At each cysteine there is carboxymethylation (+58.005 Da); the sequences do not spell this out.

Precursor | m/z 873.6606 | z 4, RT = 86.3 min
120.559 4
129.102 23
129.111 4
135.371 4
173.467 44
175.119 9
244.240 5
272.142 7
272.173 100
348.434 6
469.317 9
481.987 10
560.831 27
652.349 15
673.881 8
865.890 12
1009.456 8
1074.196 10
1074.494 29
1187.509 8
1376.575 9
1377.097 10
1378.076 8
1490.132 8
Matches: {"KVQIPVSRPDPEPVSDNEEDSYDEEIHDPR": "toss-up, 60%", "something else": "toss-up, 40%"}
Annotated peaks:
* 175.12 = y1
* 272.17 = y2
* 469.32 = b4
* 560.83 = b10++
* 673.88 = b12++
* 652.35 = int. PVSRPD

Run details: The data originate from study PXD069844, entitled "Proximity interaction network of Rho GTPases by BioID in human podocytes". The sample is from Homo sapiens. Experimental condition: material: immortalized podocytes, streptavidin pulldown; treatment: BioID bait Rac1; genotype: wild type. The peptides come from proteins digested with trypsin. Instrument for these spectra: Orbitrap Fusion.